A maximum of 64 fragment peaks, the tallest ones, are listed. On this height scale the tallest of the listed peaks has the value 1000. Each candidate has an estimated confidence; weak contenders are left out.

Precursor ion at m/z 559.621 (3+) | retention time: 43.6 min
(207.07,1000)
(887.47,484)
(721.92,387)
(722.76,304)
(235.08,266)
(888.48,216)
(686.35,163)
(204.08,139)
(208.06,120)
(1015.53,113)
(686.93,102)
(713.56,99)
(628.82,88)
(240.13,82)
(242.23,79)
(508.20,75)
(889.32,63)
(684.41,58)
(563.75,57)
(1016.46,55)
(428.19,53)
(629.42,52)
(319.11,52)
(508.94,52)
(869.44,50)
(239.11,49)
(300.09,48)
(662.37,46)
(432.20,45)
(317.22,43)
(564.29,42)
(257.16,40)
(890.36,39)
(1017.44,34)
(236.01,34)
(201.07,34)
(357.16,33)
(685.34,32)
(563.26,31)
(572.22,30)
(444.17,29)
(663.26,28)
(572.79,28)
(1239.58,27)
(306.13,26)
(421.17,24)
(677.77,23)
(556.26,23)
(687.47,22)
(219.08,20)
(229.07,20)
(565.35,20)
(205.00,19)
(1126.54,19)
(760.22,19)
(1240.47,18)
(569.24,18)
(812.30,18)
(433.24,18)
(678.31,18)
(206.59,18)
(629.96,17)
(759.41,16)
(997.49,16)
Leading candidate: SFADLQKPQTELDGK (confidence 99%)
Molecular formula: C73H117N19O26
Monoisotopic mass: 1675.8417 Da
Explained intensity: 54%
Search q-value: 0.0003
Peptide ends: one end was not made by the enzyme
Residues whose order the peaks leave open: S1-F2, Q6-E11, G14-K15
Peak annotations: 204.08 -> y2; 207.07 -> a2; 235.08 -> b2; 306.13 -> b3; 319.11 -> y3; 421.17 -> b4; 432.20 -> y4; 433.24 -> y4+i; 563.26 -> y10-18^2; 572.22 -> y10^2; 628.82 -> y11^2; 686.35 -> y12^2; 721.92 -> y13^2; 887.47 -> y8 or b8; 1015.53 -> y9 or b9

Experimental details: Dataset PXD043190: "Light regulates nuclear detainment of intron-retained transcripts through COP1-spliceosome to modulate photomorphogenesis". Species sampled: Arabidopsis thaliana. Experimental condition: genotype: DCS5 overexpression (YFP tag); treatment: immunoprecipitation bait DCS5 (YFP tag). Enzyme used for proteolysis: trypsin. The peptide ions were fragmented by HCD; the mass spectrometer was Orbitrap Fusion. Fragment tolerance: 0.5 m/z.